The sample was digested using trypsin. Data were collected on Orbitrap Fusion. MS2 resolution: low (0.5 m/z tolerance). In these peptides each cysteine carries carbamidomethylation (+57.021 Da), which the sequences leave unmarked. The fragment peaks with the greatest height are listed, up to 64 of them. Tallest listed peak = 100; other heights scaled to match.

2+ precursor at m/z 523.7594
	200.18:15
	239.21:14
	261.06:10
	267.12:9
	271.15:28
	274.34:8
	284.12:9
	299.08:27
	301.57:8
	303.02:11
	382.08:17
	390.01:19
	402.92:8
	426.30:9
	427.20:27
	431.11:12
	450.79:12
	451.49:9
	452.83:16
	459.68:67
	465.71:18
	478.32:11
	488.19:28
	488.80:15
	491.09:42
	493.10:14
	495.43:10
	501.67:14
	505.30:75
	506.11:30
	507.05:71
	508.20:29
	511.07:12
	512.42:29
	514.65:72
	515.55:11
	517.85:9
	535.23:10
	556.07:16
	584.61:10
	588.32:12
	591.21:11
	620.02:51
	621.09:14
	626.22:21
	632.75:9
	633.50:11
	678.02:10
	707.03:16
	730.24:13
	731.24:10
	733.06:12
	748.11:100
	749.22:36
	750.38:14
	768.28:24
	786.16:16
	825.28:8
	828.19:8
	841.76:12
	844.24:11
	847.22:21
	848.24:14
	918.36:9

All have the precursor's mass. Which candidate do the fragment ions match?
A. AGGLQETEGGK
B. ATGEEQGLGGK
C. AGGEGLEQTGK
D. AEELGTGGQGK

A fits best.

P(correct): 0.99
Assigned peaks: y3 +GGK (261.06); y4 +E (390.01); y5 +T (491.09); y6 +E (620.02); y7 +Q (748.11); y8++ +L (431.11); y9 +G (918.36); y9++ (459.68); y10++ +G (488.19); b4 (299.08); b6 +QE (556.07); b8 +TE (786.16); y6-H2O++ (301.57); y8-NH3 (844.24); b9-H2O (825.28); p-H2O++ (514.65); y6 isotope (621.09); y7 isotope (749.22)